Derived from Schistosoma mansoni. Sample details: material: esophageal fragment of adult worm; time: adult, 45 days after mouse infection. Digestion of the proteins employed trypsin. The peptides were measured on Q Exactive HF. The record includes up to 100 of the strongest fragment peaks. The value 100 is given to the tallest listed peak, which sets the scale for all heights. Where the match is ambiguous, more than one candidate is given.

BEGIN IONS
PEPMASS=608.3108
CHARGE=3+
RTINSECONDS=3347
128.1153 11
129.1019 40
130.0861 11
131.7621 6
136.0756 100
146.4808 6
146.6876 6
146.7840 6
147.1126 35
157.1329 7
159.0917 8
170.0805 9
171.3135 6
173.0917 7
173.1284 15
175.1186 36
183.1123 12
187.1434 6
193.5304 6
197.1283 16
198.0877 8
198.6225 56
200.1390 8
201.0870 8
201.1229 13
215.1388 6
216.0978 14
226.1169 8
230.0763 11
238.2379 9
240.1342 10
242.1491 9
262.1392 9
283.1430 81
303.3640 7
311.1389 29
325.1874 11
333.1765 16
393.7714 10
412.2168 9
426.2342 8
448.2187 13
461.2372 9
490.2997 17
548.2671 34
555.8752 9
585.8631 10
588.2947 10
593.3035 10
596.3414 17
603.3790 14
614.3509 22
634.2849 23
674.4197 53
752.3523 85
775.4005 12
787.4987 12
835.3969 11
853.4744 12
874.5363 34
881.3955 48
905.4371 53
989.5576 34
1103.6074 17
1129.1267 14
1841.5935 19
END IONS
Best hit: QLTSIAIGSAEGFSQADK, probability 0.99
Modifications: none
Monoisotopic mass: 1821.9109 Da
Mass error: -0.2 ppm
Matched intensity: 30%
Backbone bonds with an ion: 9 of 17
Fragment ions: 147.1126 is y1; 262.1392 is y2; 333.1765 is y3; 461.2372 is y4; 548.2671 is y5; 752.3523 is y7; 881.3955 is y8; 242.1491 is b2; 614.3509 is b6; 129.1019 is y1-H2O; 130.0861 is y1-NH3; 325.1874 is b3-H2O; 412.2168 is b4-H2O; 596.3414 is b6-H2O; 853.4744 is b9-H2O; 198.0877 is internal GSA-H2O; 216.0978 is internal GSA